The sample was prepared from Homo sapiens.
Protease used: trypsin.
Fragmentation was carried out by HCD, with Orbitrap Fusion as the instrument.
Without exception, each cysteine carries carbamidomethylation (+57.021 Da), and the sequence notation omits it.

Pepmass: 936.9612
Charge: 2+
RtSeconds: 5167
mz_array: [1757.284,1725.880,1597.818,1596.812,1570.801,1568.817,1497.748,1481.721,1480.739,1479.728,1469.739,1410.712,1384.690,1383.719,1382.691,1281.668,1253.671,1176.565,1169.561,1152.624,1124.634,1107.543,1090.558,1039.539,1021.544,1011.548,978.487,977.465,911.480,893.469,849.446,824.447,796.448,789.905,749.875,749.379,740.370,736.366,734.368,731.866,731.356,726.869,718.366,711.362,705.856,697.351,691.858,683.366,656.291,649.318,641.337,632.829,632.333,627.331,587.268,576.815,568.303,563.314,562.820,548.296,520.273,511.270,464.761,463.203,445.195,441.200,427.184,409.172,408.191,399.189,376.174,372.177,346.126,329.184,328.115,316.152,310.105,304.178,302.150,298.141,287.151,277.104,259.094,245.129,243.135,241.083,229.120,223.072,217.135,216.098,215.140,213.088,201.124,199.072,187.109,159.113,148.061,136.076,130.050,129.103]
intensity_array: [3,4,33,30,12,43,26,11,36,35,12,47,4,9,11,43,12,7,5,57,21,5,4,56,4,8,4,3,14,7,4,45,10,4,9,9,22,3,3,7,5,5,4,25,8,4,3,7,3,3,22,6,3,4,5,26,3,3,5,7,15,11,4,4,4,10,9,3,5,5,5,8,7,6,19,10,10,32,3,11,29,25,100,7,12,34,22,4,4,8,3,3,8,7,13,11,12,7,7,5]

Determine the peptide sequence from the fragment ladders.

Neutral mass 1871.908 Da (precursor m/z 936.9612, 2+).

y series, C-terminal end first, starting from the mass of water plus a proton (19.018):
y1 148.061: +129.043 = E
y2 277.104: +129.043 = E
y3 376.174: +99.070 = V
y4 463.203: +87.029 = S
Remainder from the last y ion to MH+: 1409.71 = an unassigned stretch

Reading from the N-terminal end, the b series starts at a proton (1.007):
b2 304.178: +303.171 = possibly F + R
b4 548.296: +244.118 = possibly F + P, or L/I + M
b5 711.362: +163.066 = Y
b6 824.447: +113.085 = L/I
b7 911.480: +87.033 = S
b8 1039.539: +128.059 = Q
b9 1152.624: +113.085 = L/I
b10 1281.668: +129.044 = E
b11 1410.712: +129.044 = E
b12 1497.748: +87.036 = S
b13 1596.812: +99.064 = V
From the final b ion to the full peptide (MH+, water subtracted): 258.09 = a gap consistent with E + E

Together the steps give {303.171}{244.118}YLSQLEESVEE, with each open stretch written as its mass. L = Leu or Ile.

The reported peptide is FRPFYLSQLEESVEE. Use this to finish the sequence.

- FR: calculated 303.170, observed 303.171
- PF: calculated 244.121, observed 244.118
The peptide's calculated mass is 1871.894 Da.

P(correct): 99%
Annotated peaks: 148.06 is y1, 277.10 is y2, 376.17 is y3, 463.20 is y4, 304.18 is b2, 548.30 is b4, 711.36 is b5, 824.45 is b6, 911.48 is b7, 1039.54 is b8, 520.27 is b8++, 1152.62 is b9, 576.82 is b9++, 1281.67 is b10, 641.34 is b10++, 1410.71 is b11, 705.86 is b11++, 1497.75 is b12, 749.38 is b12++, 1596.81 is b13, 130.05 is y1-H2O, 259.09 is y2-H2O, 445.20 is y4-H2O, 287.15 is b2-NH3, 893.47 is b7-H2O, 511.27 is b8-H2O++, 568.30 is b9-NH3++, 632.33 is b10-H2O++, 632.83 is b10-NH3++, 697.35 is b11-NH3++, 1479.73 is b12-H2O, 740.37 is b12-H2O++, 789.91 is b13-H2O++, 683.37 is a5, 796.45 is a6, 1011.55 is a8, 1124.63 is a9, 1253.67 is a10, 1469.74 is a12, 1568.82 is a13, 159.11 is internal SV-CO, 187.11 is internal SV, 201.12 is internal LS, 215.14 is internal LE-CO, 216.10 is internal SQ, 217.14 is internal PF-CO, 229.12 is internal VE, 243.14 is internal LE, 245.13 is internal PF, 298.14 is internal ESV-H2O, 316.15 is internal ESV, 328.12 is internal EES-H2O, 329.18 is internal LSQ, 346.13 is internal EES, 372.18 is internal LEE, 408.19 is internal PFY, 736.37 is internal PFYLSQ, 136.08 is imm Y, 749.88 is b12++ isotope, 1480.74 is b12-H2O isotope, 1597.82 is b13 isotope